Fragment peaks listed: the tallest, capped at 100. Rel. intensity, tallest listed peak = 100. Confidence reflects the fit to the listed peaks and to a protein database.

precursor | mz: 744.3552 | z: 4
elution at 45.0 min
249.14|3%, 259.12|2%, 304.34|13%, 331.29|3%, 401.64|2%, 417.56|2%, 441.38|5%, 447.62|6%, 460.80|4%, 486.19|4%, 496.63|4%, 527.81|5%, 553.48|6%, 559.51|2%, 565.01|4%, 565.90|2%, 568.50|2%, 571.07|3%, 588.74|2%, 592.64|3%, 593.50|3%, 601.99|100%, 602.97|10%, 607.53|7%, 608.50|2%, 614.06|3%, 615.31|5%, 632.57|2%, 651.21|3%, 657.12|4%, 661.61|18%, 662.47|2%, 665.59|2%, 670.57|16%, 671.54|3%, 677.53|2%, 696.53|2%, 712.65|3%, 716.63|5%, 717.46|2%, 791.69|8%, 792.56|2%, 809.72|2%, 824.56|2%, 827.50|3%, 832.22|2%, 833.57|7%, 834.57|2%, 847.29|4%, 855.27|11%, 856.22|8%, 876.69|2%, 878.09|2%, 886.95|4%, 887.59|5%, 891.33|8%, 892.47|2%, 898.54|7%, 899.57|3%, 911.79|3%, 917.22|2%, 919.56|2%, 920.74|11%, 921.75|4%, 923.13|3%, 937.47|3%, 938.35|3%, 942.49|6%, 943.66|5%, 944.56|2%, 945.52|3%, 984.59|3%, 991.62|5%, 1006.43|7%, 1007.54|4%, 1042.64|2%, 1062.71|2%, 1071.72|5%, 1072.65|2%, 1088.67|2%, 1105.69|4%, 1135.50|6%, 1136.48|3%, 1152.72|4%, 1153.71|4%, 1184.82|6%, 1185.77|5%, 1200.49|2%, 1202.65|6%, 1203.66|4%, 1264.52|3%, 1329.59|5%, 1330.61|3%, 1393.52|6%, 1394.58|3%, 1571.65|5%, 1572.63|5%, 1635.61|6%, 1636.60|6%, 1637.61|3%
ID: [Acetyl]-SSLREEM[Oxidation]DEEELEHPNASPEK[iTRAQ8plex]R (0.99)
Modifications: acetylation on the N-terminus, oxidation on M7 and an iTRAQ 8-plex tag on K21
Chemical formula: C115[13C]7H196N35[15N]O48S
Monoisotopic mass: 2973.3929 Da
Precursor error: -0.4 ppm
Explained intensity: 52%
Bond coverage: 13 of 21
Stretches of unproven order: S1-R4, E6-M7, L12-E13, A17-S18, P19-E20, K21-R22
Peak annotations: 601.99 [y8++], 661.61 [y9-H2O++ or b16+++], 670.57 [y9++], 304.34 [y2++], 920.74 [y13++], 891.33 [b7], 791.69 [y11++], 1006.43 [b8], 833.57 [y4], 607.53 [y2], 1635.61 [b13], 1636.60 [b13 isotope], 1202.65 [y8], 1135.50 [b9], 1393.52 [b11], 991.62 [y6], 615.31 [b5], 1105.69 [y7], 486.19 [b4], 1007.54 [b8 isotope], 886.95 [b14++], 1203.66 [y8 isotope], 1264.52 [b10], 1394.58 [b11 isotope], 1136.48 [b9 isotope], 834.57 [y4 isotope], 892.47 [b7 isotope], 608.50 [y2 isotope], 1042.64 [y15++]

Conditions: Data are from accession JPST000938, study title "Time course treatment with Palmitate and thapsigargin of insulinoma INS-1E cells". The sample was sourced from Rattus rattus. The sample: material: INS-1E insulinoma cells; strain: INS-1E. The digestion used trypsin. MS2 spectra: CID, acquired on LTQ Orbitrap Velos. Fragment masses are of low resolution, good to about 0.5 m/z.